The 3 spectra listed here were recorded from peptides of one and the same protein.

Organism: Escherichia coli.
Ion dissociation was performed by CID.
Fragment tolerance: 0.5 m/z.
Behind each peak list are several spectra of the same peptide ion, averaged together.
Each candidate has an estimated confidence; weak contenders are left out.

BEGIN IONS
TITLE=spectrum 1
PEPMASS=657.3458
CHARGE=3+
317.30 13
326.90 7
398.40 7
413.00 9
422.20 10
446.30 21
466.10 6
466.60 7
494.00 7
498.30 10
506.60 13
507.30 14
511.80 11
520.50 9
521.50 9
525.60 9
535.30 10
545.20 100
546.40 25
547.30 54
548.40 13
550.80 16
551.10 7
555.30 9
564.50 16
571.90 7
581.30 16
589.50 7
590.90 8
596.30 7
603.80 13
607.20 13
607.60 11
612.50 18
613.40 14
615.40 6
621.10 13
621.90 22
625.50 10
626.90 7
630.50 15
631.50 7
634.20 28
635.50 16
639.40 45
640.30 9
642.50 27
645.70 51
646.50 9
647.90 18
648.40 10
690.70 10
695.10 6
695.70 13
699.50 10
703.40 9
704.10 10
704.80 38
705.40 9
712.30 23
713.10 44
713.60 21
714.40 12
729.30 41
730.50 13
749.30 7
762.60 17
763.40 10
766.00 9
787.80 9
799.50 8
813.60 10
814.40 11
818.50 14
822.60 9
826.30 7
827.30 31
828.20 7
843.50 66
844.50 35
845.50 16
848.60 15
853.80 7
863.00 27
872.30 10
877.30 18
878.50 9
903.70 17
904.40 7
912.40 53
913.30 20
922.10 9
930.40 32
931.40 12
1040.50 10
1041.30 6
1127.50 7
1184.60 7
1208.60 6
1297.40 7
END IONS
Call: KVVGYSQDYSNAIVEAVK 0.99
Peak annotations:
  422.20 y8 2+
  511.80 b9-H2O 2+
  545.20 y5
  547.30 y10 2+ or b5
  555.30 b10-H2O 2+
  621.10 b11 2+
  634.20 b6
  712.30 y13 2+ or y7-NH3
  713.10 b13 2+
  729.30 y7
  822.60 y15 2+
  826.30 y8-NH3
  827.30 b15 2+
  843.50 y8
  844.50 y8 iso1
  853.80 b16-H2O 2+
  863.00 b16 2+ or y16-H2O 2+
  872.30 y16 2+
  877.30 b8
  912.40 b17 2+
  930.40 y9
  931.40 y9 iso1
  1127.50 b10
  1208.60 y11

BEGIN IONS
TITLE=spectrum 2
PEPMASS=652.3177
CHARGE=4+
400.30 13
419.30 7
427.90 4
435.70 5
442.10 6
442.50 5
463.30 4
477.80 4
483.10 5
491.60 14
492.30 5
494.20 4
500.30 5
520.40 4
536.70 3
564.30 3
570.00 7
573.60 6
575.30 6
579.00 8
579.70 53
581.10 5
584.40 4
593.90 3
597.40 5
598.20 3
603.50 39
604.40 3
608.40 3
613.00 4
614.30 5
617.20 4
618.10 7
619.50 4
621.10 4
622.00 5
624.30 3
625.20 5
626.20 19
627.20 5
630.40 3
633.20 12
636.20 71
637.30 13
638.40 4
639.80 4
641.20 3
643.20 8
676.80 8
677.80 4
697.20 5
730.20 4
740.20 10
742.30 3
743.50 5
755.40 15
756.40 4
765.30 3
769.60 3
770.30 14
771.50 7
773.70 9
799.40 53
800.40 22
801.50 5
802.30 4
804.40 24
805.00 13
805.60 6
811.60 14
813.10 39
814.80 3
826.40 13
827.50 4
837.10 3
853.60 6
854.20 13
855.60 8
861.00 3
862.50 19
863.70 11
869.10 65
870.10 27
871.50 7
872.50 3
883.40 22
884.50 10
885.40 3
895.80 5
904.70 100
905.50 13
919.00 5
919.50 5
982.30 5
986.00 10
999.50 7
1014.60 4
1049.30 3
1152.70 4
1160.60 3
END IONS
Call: KPDNWEIVGKPQSQEAYGC[Carbamidomethyl]MLR 0.99
Peak annotations:
  400.30 y6 2+
  419.30 y3
  579.00 y4
  579.70 b15 3+
  603.50 b16 3+
  633.20 b11 2+
  636.20 y5
  637.30 y5 iso1
  641.20 b5
  740.20 b13 2+
  770.30 b6
  773.70 b20 3+
  799.40 y6
  800.40 y6 iso1
  811.60 b21 3+
  813.10 y14 2+
  862.50 y15 2+
  869.10 b15 2+
  883.40 b7
  884.50 b7 iso1
  904.70 b16 2+
  986.00 b17 2+
  999.50 y8

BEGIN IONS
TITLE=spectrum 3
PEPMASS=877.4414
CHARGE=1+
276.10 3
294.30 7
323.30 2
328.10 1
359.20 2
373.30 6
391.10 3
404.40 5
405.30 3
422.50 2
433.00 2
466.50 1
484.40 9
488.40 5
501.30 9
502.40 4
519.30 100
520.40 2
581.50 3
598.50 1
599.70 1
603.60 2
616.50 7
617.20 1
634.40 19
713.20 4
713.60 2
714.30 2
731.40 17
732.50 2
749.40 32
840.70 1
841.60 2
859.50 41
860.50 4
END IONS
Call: KDDPQFK 0.99
Peak annotations:
  501.30 y4-H2O
  519.30 y4
  520.40 y4 iso1
  634.40 y5
  731.40 b6 or y6-H2O
  749.40 y6
  859.50 parent-H2O

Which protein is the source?
Glutamate/aspartate import solute-binding protein (gltI, P37902).

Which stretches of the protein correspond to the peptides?
KVVGYSQDYSNAIVEAVK (61-78), KPDNWEIVGKPQSQEAYGCMLR (218-239), KDDPQFK (240-246).

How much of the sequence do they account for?
They cover 47 of 302 residues (16%).